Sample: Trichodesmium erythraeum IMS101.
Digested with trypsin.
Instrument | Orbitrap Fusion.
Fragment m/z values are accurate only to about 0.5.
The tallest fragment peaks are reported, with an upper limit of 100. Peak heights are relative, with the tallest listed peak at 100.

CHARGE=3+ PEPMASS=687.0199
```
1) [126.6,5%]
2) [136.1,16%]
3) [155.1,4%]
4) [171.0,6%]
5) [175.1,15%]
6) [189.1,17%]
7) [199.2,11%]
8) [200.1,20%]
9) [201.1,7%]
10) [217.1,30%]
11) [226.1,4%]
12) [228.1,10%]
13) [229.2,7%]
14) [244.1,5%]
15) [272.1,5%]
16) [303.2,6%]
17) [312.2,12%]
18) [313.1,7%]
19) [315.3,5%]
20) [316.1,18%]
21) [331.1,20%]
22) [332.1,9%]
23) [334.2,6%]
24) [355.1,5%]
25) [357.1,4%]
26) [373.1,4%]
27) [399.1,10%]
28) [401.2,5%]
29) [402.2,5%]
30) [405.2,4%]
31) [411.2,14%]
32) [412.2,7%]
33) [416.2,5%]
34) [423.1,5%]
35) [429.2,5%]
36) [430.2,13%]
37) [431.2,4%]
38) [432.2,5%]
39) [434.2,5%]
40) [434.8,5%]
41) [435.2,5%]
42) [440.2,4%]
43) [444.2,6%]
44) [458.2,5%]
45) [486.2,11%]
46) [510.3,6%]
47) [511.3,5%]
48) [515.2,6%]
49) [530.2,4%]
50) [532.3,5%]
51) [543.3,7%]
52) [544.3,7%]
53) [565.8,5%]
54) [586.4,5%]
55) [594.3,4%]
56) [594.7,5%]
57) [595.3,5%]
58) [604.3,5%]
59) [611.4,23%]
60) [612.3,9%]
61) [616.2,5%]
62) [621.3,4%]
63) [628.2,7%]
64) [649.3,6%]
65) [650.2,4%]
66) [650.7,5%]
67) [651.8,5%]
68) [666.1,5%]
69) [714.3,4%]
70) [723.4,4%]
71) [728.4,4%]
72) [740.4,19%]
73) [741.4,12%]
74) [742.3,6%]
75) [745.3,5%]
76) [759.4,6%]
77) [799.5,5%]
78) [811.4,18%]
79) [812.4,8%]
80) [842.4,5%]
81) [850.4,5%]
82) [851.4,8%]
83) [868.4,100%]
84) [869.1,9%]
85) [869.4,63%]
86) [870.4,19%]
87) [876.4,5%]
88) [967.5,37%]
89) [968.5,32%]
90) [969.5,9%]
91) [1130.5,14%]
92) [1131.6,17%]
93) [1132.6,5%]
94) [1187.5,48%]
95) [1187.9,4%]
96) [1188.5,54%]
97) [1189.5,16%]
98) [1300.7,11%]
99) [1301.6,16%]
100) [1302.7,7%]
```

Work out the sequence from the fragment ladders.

Taking the precursor at m/z 687.0199 with its charge of 3+, we get a neutral mass of 2058.038 Da.

y fragments, read from the C-terminus, starting with one water and one proton (19.018):
y1 175.1: +156.1 = R
y2 312.2: +137.1 = H
y3 411.2: +99.0 = V
y4 510.3: +99.1 = V
y5 611.4: +101.1 = T
y6 740.4: +129.0 = E
y7 811.4: +71.0 = A
y8 868.4: +57.0 = G
y9 967.5: +99.1 = V
y10 1130.5: +163.0 = Y
y11 1187.5: +57.0 = G
y12 1300.7: +113.2 = L/I
Beyond the last y ion, up to the whole peptide (MH+): 758.3 = residues not identified by this step

b series, read from the N-terminus, beginning at a proton (1.007):
b2 217.1: +216.1 = a mass that would fit D + T, or E + S
b3 331.1: +114.0 = N
b4 444.2: +113.1 = L/I
b? 759.4: +315.2 = a mass that would fit E + W

The steps fix {216.1}NL{315.2}LGYVGAETVVHR, where a mass stands for residues that they leave open. Leu and Ile weigh the same, so both are written L.

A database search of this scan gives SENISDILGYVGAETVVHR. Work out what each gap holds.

216.1: SE, 216.075 by calculation
315.2: SDI, 315.143 by calculation
Peptide mass: 2058.038 Da (calculated).

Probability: 99%
Explained peaks:
136.1 → Y immonium
175.1 → y1
189.1 → a2
217.1 → b2
303.2 → a3
312.2 → y2
331.1 → b3
411.2 → y3
444.2 → b4
510.3 → y4
565.8 → y10^2+
611.4 → y5
612.3 → y5 iso1
723.4 → y6-NH3
740.4 → y6
759.4 → b7
811.4 → y7
812.4 → y7 iso1
850.4 → y8-H2O
851.4 → y8-NH3
868.4 → y8
967.5 → y9
1130.5 → y10
1187.5 → y11
1300.7 → y12
1301.6 → b13-H2O
1302.7 → b13-H2O iso1